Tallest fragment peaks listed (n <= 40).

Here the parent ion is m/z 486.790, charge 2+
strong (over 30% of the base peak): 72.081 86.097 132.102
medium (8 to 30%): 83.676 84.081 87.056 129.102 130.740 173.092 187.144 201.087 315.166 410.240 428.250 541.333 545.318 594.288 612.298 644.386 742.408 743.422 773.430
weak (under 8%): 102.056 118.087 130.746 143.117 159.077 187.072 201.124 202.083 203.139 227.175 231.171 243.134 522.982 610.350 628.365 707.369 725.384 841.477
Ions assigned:
| m/z | ion |
|---|---|
| 132.102 | y1 +I |
| 231.171 | y2 +V |
| 187.072 | b2 +DA |
| 315.166 | b3 +K |
| 428.250 | b4 +I |
| 541.333 | b5 +L |
| 628.365 | b6 +S |
| 742.408 | b7 +N |
| 841.477 | b8 +V |
| 410.240 | b4-H2O |
| 610.350 | b6-H2O |
| 725.384 | b7-NH3 |
| 159.077 | a2 |
| 201.124 | int(LS) |
| 202.083 | int(SN) |
| 227.175 | int(IL) |
| 72.081 | immonium V |
| 84.081 | immonium K-NH3 |
| 86.097 | immonium L/I |
| 87.056 | immonium N |
Assignment: DAKILSNVI
Reliability: 99%
Monoisotopic mass: 971.5651 Da; Explained intensity: 67%; Bonds covered: 7 of 8; Source protein: C-myc promoter-binding protein (DENND4A, Q7Z401); Organism: Homo sapiens; Residues whose order the peaks leave open: D1-A2

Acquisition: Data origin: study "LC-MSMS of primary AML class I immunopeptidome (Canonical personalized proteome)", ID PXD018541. Species: Homo sapiens. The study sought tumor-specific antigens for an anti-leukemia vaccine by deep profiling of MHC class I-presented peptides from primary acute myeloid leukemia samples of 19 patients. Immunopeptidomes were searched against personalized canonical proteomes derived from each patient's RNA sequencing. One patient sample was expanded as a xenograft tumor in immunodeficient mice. Recorded for this sample: material: leukemic blasts; clinical group: acute myeloid leukemia; extract: MHC class I peptides. Peptides analyzed as is, no protease digest. The data come from Q Exactive HF.